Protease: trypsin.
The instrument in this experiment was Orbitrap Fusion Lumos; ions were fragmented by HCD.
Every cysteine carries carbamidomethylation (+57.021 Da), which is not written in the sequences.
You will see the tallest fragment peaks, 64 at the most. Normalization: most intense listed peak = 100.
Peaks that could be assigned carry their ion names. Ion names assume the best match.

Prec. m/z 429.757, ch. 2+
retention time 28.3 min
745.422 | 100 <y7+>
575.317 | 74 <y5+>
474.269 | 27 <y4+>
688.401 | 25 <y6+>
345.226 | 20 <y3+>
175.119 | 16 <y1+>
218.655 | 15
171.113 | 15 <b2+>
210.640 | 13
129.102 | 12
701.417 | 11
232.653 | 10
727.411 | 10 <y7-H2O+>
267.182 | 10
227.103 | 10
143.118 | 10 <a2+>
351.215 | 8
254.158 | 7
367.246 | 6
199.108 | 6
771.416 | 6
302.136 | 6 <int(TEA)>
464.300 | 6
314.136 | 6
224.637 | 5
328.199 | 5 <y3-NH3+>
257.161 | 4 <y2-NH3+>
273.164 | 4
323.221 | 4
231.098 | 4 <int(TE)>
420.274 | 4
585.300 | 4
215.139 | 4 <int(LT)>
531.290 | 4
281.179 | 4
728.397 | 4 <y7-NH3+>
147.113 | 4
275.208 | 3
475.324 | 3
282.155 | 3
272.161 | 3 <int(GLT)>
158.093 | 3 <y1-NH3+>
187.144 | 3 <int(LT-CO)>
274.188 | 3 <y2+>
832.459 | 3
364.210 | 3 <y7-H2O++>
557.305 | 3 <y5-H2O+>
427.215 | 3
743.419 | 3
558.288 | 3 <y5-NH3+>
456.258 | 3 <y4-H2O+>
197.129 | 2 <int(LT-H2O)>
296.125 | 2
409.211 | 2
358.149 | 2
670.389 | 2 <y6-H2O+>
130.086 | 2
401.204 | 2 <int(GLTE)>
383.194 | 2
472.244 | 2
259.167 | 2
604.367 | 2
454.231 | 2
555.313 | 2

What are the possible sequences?
LGLTEAVR, probability 0.99

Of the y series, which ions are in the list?
y1, y2, y3, y4, y5, y6 and y7.